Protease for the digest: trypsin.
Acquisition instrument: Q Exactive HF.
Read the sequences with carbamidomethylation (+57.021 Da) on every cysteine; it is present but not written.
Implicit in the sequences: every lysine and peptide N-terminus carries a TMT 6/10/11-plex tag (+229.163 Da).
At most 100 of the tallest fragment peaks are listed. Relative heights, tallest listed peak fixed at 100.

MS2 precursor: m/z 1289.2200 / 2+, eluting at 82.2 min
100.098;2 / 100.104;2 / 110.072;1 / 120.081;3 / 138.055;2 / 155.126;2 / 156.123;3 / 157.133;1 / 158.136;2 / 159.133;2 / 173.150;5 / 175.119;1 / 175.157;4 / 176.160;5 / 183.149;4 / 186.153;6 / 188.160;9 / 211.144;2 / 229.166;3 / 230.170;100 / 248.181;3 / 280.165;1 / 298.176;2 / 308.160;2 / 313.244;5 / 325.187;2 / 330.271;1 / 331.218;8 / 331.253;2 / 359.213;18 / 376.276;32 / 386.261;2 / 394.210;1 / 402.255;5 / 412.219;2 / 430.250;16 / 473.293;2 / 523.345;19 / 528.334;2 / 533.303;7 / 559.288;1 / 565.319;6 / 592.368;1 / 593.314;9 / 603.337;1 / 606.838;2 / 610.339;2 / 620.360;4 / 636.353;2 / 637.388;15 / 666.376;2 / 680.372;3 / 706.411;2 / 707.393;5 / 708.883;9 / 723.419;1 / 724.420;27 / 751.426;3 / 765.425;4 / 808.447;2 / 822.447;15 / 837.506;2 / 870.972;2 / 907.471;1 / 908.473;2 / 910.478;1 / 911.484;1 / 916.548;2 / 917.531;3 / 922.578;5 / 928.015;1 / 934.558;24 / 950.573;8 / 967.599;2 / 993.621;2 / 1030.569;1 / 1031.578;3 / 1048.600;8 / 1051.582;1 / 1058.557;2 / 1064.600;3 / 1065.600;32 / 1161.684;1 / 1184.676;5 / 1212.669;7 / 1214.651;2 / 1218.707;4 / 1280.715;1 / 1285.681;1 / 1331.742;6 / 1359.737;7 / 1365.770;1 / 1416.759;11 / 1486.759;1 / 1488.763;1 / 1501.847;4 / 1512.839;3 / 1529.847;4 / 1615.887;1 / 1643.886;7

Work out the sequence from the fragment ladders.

The 2+ precursor ion, m/z 1289.2200, has neutral mass 2576.425 Da.

Starting from water plus a proton (19.018), the y series reads from the C-terminus:
y1 376.276: +357.258 = K(+229.16)
y2 523.345: +147.069 = F
y3 637.388: +114.043 = N
y4 724.420: +87.032 = S
y5 837.506: +113.086 = L/I
y6 934.558: +97.052 = P
y7 1048.600: +114.042 = N
y8 1161.684: +113.084 = L/I
y9 1218.707: +57.023 = G
y10 1365.770: +147.063 = F
y11 1512.839: +147.069 = F
Spacing between the final y ion and MH+: 1064.59 = a stretch that the mass alone does not identify

b ions read from the N-terminal end; the starting point is a proton (1.007):
b1 359.213: +358.206 = E with the terminal +229.16
b2 430.250: +71.037 = A
b3 593.314: +163.064 = Y
b4 950.573: +357.259 = K(+229.16)
b5 1065.600: +115.027 = D
b6 1212.669: +147.069 = F
b7 1359.737: +147.068 = F
b8 1416.759: +57.022 = G
b9 1529.847: +113.088 = L/I
b10 1643.886: +114.039 = N

Sequence matched: EAYKDFFGINPISNFK (theoretical mass 2576.425 Da). Note that the steps do not separate L from I.

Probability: 0.99
Interpreted peaks: y1 376.276, y2 523.345, y3 637.388, y4 724.420, y5 837.506, y6 934.558, y7 1048.600, y8 1161.684, y9 1218.707, y10 1365.770, y11 1512.839, b1 359.213, b2 430.250, b3 593.314, b4 950.573, b5 1065.600, b6 1212.669, b7 1359.737, b8 1416.759, b8^2+ 708.883, b9 1529.847, b9^2+ 765.425, b10 1643.886, b10^2+ 822.447, b11^2+ 870.972, y3-NH3 620.360, y4-H2O 706.411, y4-NH3 707.393, y6-H2O 916.548, y6-NH3 917.531, y7-NH3 1031.578, a1 331.218, a2 402.255, a3 565.319, a4 922.578, a6 1184.676, a7 1331.742, a9 1501.847, a10 1615.887, p-NH3^2+ 1280.715, internal PI-CO 183.149, internal PI 211.144, internal PIS-H2O 280.165, internal PIS 298.176, internal INP 325.187, internal NPIS 412.219, internal KD 473.293, internal PISNF 559.288, internal AYK 592.368, internal YKD 636.353, immonium F 120.081, intact tag 230.170